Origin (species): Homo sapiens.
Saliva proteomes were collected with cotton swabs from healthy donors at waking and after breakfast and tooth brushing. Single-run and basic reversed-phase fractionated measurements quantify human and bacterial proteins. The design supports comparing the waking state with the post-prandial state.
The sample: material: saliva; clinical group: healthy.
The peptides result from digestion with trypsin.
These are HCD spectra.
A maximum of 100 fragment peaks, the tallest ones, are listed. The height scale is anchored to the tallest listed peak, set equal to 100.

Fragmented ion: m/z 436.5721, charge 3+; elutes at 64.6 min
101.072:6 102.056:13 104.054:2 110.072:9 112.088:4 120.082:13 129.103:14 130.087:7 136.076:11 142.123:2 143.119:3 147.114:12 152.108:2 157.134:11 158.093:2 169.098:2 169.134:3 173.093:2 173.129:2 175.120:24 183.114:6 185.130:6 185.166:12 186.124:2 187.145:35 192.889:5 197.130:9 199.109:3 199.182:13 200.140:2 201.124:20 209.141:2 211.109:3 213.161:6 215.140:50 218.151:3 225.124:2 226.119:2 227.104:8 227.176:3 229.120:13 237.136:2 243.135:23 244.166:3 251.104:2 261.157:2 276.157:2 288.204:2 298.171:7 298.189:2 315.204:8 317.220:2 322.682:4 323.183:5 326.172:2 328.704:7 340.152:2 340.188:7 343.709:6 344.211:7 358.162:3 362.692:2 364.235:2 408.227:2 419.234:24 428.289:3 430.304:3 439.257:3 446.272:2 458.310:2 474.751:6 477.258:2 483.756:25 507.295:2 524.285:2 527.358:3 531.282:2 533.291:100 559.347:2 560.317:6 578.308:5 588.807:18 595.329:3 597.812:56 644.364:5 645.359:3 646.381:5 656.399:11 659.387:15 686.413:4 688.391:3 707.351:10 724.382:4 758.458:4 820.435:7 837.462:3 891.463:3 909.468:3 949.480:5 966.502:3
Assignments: immonium E at 102.056 | immonium R-NH3 at 112.088 | immonium Y at 136.076 | y1-NH3 at 158.093 | y1 at 175.120 | internal EV-CO at 201.124 | internal EV-H2O at 211.109 | a2 at 215.140 | b2-H2O at 225.124 | internal EV at 229.120 | b2 at 243.135 | y4(2+) at 298.171 | internal EVE-H2O at 340.152 | internal EVE at 358.162 | y5(2+) at 362.692 | y6(2+) at 419.234 | y7-H2O(2+) at 474.751 | y3-NH3 at 477.258 | y7(2+) at 483.756 | y8-H2O(2+) at 524.285 | y8(2+) at 533.291 | y4-NH3 at 578.308 | y9-H2O(2+) at 588.807 | y4 at 595.329 | y9(2+) at 597.812 | y5-NH3 at 707.351 | y5 at 724.382 | y6-NH3 at 820.435 | y6 at 837.462 | y7-NH3 at 949.480 | y7 at 966.502
Sequences that fit:
1) LEVEIETYRR	0.99
Modifications: none
Chemical formula: C57H94N16O19
Precursor error: +4.9 ppm
Matched intensity: 56%
Cleavages seen: 7 of 9
Organism: Homo sapiens
Residues whose order the peaks leave open: T7-R9